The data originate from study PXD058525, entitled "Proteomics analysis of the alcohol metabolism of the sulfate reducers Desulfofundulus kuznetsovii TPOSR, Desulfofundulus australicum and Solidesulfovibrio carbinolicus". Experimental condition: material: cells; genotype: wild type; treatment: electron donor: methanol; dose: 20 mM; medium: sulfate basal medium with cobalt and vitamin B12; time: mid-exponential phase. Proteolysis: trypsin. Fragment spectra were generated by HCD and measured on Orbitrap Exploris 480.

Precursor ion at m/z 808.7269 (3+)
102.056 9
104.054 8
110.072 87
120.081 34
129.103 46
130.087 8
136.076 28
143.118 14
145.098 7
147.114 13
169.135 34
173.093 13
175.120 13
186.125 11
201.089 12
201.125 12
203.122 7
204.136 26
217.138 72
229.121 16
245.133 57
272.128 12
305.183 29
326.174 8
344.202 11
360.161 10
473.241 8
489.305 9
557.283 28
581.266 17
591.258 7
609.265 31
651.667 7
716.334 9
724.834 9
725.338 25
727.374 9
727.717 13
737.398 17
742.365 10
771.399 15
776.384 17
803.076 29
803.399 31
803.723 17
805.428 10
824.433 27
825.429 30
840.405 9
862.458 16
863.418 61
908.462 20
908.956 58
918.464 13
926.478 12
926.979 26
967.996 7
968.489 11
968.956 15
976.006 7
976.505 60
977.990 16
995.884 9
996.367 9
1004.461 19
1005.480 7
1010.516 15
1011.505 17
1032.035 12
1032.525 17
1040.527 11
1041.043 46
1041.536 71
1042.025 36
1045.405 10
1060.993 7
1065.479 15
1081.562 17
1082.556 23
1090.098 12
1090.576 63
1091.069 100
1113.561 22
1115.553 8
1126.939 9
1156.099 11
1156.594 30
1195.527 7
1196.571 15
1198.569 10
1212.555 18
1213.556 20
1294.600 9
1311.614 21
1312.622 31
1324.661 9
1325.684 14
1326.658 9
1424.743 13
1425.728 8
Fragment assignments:
147.114 y1 +K
204.136 y2 +G
305.183 y3 +T
489.305 y5 +AL
776.384 y8 +GDD
863.418 y9 +S
976.505 y10 +I
1113.561 y11 +H
557.283 y11++
908.462 y17++
201.089 b2 +EA
272.128 b3 +A
609.265 b6 +EAH
1065.479 b10
1212.555 b11 +F
1311.614 b12 +V
724.834 b13++ +H
129.103 y1-H2O
130.087 y1-NH3
186.125 y2-H2O
201.125 y4-NH3++
967.996 y18-H2O++
968.489 y18-NH3++
591.258 b6-H2O
102.056 a1
173.093 a2
326.174 PDL internal
360.161 DLM internal
104.054 imm M
110.072 imm H
120.081 imm F
1213.556 b11 isotope
1312.622 b12 isotope
Interpretation: EAAEAHPDLMFVHISGDDALTGK
Probability correct: 0.98
Mods: none
Formula: C105H162N28O36S
Mass error: +6.7 ppm
Bond coverage: 13 of 22
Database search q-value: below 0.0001
Observed mass: 2423.159 Da
Likely co-fragmented peptide: IMVEVENGKVKDAWSSSQLFR (3+), giving y1 175.120, b2 245.133, b3 344.202, y6 737.398, y7 824.433, y8 1010.516